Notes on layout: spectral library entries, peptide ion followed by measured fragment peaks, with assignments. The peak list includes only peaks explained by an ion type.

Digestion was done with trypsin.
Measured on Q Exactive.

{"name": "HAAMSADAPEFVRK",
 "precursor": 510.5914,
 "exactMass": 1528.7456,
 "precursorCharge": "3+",
 "mz_array": [102.056,104.053,110.072,120.081,129.103,130.087,147.113,159.077,169.097,181.109,187.071,199.108,209.104,227.103,240.605,247.145,262.131,274.102,277.119,280.141,286.188,303.214,374.172,383.185,402.284,411.182,470.222,480.204,498.215,532.290,541.255,549.352,551.239,569.251,660.380,666.265,678.394,684.278,755.313,758.423,775.448,846.481,961.508],
 "intensity_array": [2,6,51,9,12,6,6,6,3,22,8,23,57,19,3,3,26,8,3,26,9,4,11,4,6,15,3,20,15,3,3,42,4,13,5,6,50,50,5,6,100,11,7],
 "label": ["imm. E","imm. M","imm. H","imm. F","y1-H2O+","y1-NH3+","y1+","int SA","int AP","a2+","int AD","int PE-CO","b2+","int PE","b5-H2O++","int FV","b3-H2O+","int SAD","int EF","b3+","y2-NH3+","y2+","int PEF","a4+","y3+","b4+","a5+","b5-H2O+","b5+","int EFVR","a6+","y4+","b6-H2O+","b6+","y5-H2O+","b7-H2O+","y5+","b7+","b8+","y6-NH3+","y6+","y7+","y8+"]}
Estimated confidence: confident, 99%

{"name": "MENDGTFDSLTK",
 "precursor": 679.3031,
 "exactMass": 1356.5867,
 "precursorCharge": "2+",
 "mz_array": [102.056,104.053,120.081,129.103,130.086,147.113,159.077,173.128,201.124,202.082,215.139,230.078,230.150,233.096,248.161,261.091,263.103,302.172,332.124,350.137,361.245,364.151,375.133,388.148,417.200,421.171,430.266,448.279,563.305,710.375,811.429,850.426,868.448,965.457,983.466,1080.479,1097.510,1209.537,1226.548],
 "intensity_array": [10,100,21,22,16,23,7,5,5,6,5,12,9,93,40,39,5,4,6,9,12,4,4,3,4,5,4,40,27,32,10,6,37,3,17,6,30,4,8],
 "label": ["imm. E","imm. M","imm. F","y1-H2O+","y1-NH3+","y1+","int GT","int SL-CO","int SL","int ND-CO","int LT","int ND","y2-H2O+","a2+","y2+","b2+","int FD","int SLT","int FDS-H2O","int FDS","y3+","int TFD","b3+","int NDGT","int DSLT","int DGTF","y4-H2O+","y4+","y5+","y6+","y7+","y8-H2O+","y8+","y9-H2O+","y9+","y10-NH3+","y10+","y11-NH3+","y11+"]}
Estimated confidence: confident, 99%

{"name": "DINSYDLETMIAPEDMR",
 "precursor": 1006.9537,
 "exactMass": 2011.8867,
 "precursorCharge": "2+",
 "mz_array": [104.053,136.076,175.120,184.072,201.124,202.082,229.119,251.103,306.160,342.128,343.162,358.161,412.182,421.190,480.173,630.257,647.283,718.318,831.399,962.440,1063.481,1192.538,1305.630,1420.640],
 "intensity_array": [4,14,21,6,45,14,19,3,100,3,3,3,8,9,8,5,44,45,25,7,20,7,5,5],
 "label": ["imm. M","imm. Y","y1+","int NS-H2O","a2+","int NS","b2+","int SY","y2+","int PED","b3+","int DLE","b4-H2O+","y3+","int NSYD","y5-NH3+","y5+","y6+","y7+","y8+","y9+","y10+","y11+","y12+"]}
Estimated confidence: confident, 99%